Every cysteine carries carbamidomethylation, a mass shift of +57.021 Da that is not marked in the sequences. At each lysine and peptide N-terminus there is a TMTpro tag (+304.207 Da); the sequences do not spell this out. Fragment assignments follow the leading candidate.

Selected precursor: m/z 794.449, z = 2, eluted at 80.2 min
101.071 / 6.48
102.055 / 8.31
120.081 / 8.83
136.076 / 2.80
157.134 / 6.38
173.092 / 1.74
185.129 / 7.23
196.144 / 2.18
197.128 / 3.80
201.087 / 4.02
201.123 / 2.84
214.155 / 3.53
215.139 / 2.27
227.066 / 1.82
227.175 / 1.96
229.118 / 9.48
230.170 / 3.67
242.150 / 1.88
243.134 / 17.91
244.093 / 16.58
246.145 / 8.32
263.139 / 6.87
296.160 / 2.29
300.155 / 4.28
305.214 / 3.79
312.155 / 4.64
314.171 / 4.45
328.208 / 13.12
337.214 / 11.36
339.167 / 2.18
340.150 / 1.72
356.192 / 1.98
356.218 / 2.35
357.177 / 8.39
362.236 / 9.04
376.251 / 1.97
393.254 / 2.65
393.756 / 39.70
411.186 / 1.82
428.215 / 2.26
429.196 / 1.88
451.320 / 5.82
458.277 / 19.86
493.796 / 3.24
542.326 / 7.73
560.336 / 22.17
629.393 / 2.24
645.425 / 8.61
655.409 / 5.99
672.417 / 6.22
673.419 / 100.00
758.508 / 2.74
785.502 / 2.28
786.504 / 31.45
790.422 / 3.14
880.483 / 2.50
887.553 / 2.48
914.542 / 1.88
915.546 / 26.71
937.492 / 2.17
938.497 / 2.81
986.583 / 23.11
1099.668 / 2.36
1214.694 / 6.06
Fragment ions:
y2: 246.145
b1: 362.236
b3: 560.336
b4: 673.419
b5: 786.504
b6: 915.546
b7: 986.583
b8: 1099.668
b9: 1214.694
y2-NH3: 229.118
y3-H2O: 356.192
y3-NH3: 357.177
b3-H2O: 542.326
b4-H2O: 655.409
a4: 645.425
a5: 758.508
a6: 887.553
internal AL-CO: 157.134
internal EA-CO: 173.092
internal AL: 185.129
internal TL-H2O: 197.128
internal EA: 201.087
internal QI-CO: 214.155
internal TL: 215.139
internal LL: 227.175
internal QI: 242.150
internal LE: 243.134
internal DQ: 244.093
internal LEA-H2O: 296.160
internal ALD: 300.155
internal LEA: 314.171
internal LLE: 356.218
internal ALDQ: 428.215
internal EALD: 429.196
imm(Q): 101.071
imm(E): 102.055
whole tag: 305.214
What it could be:
- GPTLLEALDQIN - 0.99
Calculated monoisotopic mass: 1586.8840 Da; Explained intensity: 70%; Backbone bonds with an ion: 9 of 11; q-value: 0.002; Peptide ends: one end was not made by the enzyme; Stretches of unproven order: P2-T3, I11-N12

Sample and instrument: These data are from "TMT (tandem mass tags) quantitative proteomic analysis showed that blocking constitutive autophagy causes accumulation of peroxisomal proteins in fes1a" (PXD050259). Taxon: Arabidopsis thaliana. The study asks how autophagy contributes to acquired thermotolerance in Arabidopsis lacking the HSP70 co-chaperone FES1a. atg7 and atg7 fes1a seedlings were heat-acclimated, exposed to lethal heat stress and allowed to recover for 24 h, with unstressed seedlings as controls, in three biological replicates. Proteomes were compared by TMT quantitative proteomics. The sample: material: seedlings; medium: MS solid medium. Proteins were subjected to digestion with trypsin. How were the spectra acquired? On Q Exactive HF, using HCD.